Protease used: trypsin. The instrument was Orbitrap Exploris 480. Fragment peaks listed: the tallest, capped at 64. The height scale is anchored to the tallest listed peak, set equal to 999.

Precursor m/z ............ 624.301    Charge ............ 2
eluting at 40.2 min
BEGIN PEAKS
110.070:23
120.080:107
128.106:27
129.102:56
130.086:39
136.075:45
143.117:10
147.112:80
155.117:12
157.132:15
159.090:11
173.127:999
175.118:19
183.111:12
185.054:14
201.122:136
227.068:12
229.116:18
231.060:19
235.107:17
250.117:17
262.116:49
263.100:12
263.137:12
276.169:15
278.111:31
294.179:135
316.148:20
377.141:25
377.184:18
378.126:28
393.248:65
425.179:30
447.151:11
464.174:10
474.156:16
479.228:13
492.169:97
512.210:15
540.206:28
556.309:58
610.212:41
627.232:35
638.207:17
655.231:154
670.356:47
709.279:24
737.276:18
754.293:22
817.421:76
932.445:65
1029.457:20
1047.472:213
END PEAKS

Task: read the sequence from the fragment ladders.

The precursor at m/z 624.301 with charge 2+ has a neutral mass of 1246.587 Da.

We read the y series from the C-terminus, starting from water plus a proton (19.018):
y1 147.112: +128.094 = K
y2 294.179: +147.067 = F
y3 393.248: +99.069 = V
y4 556.309: +163.061 = Y
y5 670.356: +114.047 = N
y6 817.421: +147.065 = F
y7 932.445: +115.024 = D
y8 1047.472: +115.027 = D
MH+ exceeds the last y ion by 200.12, corresponding to a gap that fits L/I + S, or T + V (order open)

Start at 1.007 (a proton) and follow the b series from the N-terminus:
b2 201.122: +200.115 = a gap that fits L/I + S, or T + V (order open)
b3 316.148: +115.026 = D

That gives <gap 200.115>DDFNYVFK; these steps do not settle the rest.

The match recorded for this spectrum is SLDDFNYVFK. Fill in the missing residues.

The gap of 200.115 is SL, calculated 200.116.
Calculated mass 1246.587 Da; observed 1246.587 Da.

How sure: very high, 99%
Fragment annotation: y1 147.112; y2 294.179; y3 393.248; y4 556.309; y5 670.356; y6 817.421; y7 932.445; y8 1047.472; b2 201.122; b3 316.148; y1-H2O 129.102; y1-NH3 130.086; y2-H2O 276.169; y8-H2O 1029.457; b2-H2O 183.111; a2 173.127; int LD 229.116; int DD 231.060; int DF-CO 235.107; int NY-CO 250.117; int FN 262.116; int DF 263.100; int YV 263.137; int NY 278.111; int DFN 377.141; int DDF 378.126; int FNY 425.179; int DDFN 492.169; int DFNY 540.206; imm(F) 120.080; imm(Y) 136.075